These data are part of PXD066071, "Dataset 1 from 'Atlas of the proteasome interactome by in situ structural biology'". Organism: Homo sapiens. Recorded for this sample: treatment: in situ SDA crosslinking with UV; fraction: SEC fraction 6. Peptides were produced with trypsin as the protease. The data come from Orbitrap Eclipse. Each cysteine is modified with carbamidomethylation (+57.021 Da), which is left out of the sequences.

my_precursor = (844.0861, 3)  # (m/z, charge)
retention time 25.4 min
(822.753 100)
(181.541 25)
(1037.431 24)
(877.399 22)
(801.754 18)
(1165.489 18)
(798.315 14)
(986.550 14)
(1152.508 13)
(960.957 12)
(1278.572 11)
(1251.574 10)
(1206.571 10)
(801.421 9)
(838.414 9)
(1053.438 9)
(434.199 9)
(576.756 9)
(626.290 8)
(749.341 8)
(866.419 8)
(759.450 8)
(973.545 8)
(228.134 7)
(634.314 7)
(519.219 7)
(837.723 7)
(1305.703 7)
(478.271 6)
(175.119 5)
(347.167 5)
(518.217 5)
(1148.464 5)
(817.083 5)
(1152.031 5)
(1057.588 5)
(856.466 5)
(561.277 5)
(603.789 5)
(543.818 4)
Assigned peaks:
478.271 b9-H2O 2+
543.818 b10 2+
561.277 b5
822.753 parent-CH4SO 3+
838.414 parent-NH3 3+
856.466 b8-H2O
973.545 b9
Candidates:
  RFAADIISVLAM[Oxidation]TM[Oxidation]SGERECLK - weak, 60%
Observed mass: 2529.236 Da